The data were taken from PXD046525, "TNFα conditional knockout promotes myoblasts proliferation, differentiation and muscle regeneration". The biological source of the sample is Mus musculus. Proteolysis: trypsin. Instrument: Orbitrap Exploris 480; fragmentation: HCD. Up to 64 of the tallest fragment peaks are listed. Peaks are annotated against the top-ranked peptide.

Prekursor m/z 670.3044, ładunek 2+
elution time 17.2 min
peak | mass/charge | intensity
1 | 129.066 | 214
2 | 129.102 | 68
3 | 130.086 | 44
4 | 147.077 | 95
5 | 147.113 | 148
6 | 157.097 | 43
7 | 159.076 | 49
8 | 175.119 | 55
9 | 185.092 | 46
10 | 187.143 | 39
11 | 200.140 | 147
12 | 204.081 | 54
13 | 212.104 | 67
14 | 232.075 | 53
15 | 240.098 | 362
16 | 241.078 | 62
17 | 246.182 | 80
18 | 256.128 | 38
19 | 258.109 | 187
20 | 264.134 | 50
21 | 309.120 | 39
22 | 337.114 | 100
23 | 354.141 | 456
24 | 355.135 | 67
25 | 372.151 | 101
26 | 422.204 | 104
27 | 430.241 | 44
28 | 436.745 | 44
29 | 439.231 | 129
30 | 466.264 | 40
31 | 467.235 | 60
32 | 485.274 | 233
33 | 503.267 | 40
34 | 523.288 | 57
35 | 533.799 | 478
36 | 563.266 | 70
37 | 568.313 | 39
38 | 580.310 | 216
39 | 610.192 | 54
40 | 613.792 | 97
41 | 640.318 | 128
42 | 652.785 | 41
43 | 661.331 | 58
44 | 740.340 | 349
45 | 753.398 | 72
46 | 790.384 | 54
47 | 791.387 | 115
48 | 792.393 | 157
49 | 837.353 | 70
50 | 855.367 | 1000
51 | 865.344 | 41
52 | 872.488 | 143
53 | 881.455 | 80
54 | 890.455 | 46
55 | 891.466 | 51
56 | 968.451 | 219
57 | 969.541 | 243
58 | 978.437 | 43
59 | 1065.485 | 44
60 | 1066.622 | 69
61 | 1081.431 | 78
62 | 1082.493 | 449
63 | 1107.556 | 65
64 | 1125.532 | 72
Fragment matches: 855.367 y8; 354.141 b3-H2O; 1082.493 y10; 240.098 b2-H2O; 740.340 y7; 968.451 y9; 580.310 y6; 258.109 b2; 147.113 y1; 372.151 b3; 246.182 y2; 837.353 y8-H2O; 129.102 y1-H2O; 523.288 y5; 130.086 y1-NH3; 466.264 y4
Likeliest peptide: EQNIDC[Carbamidomethyl]GGGYVK
Est. probability: 99%
Formula: C55H86N16O21S
Theoretical neutral mass: 1338.5874 Da
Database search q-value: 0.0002
Measured neutral mass: 1338.594 Da
Termini: one end was not made by the enzyme